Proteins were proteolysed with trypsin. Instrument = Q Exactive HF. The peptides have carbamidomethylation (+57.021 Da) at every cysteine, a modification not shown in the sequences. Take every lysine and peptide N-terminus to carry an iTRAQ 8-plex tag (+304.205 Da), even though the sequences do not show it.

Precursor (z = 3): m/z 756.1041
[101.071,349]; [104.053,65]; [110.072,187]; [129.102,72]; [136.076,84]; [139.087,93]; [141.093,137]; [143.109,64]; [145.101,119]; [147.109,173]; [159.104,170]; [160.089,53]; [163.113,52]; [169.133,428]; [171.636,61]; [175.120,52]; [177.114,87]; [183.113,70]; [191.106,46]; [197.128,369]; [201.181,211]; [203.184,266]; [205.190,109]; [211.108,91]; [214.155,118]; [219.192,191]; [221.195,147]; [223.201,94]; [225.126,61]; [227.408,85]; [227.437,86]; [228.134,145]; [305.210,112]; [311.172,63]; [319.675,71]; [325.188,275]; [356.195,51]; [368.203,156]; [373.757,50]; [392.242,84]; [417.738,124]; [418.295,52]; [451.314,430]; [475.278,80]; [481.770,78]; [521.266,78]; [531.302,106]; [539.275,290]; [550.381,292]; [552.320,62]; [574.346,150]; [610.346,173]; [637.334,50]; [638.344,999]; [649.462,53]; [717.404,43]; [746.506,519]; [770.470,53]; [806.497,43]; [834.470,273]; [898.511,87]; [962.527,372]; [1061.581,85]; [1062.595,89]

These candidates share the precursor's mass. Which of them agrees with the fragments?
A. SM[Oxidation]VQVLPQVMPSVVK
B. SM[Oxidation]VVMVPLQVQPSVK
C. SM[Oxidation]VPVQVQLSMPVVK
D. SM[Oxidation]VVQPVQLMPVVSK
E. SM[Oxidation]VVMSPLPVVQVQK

Option C.

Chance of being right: 99%
Assignments: 101.071 = Q immonium, 104.053 = M immonium, 305.210 = cleaved tag, 325.188 = internal PVQ, 373.757 = y4 2+, 392.242 = b1, 451.314 = y1, 475.278 = b2-CH4SO, 521.266 = b2-H2O, 539.275 = b2, 550.381 = y2, 574.346 = b3-CH4SO, 610.346 = a3, 638.344 = b3, 649.462 = y3, 717.404 = b4-H2O, 746.506 = y4, 770.470 = b5-CH4SO, 834.470 = b5, 962.527 = b6, 1061.581 = b7